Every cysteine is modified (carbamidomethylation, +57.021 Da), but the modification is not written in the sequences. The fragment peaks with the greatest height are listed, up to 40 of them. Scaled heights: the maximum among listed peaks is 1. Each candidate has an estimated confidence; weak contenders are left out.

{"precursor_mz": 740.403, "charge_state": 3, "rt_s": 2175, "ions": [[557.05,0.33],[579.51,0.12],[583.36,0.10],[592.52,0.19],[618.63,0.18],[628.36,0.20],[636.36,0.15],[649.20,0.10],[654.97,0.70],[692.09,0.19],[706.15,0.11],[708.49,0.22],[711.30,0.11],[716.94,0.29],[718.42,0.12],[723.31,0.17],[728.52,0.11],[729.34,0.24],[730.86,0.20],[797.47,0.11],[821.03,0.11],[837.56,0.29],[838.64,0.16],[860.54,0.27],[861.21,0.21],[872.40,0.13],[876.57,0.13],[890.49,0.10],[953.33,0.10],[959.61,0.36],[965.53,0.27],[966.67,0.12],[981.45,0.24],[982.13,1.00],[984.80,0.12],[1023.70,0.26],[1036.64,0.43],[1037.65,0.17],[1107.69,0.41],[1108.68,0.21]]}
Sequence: AENALDVAAEKGHWVILQVR
Match confidence: unlikely, 30%
Not ruled out: none
Observed mass: 2218.187 Da
Ions assigned:
  557.05 b11++
  618.63 y10++
  628.36 y5
  716.94 y19+++
  718.42 y12++
  861.21 y15++
  953.33 y17++
  1107.69 y9
  1108.68 y9 M+1

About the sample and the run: Sample species: Mus musculus. The sample: strain: C57BL/6J; material: soleus muscle; treatment: hypergravity. The digesting enzyme was trypsin. What were the spectra measured on? LTQ Orbitrap Elite. Low-resolution MS/MS; allow 0.5 m/z on fragment masses.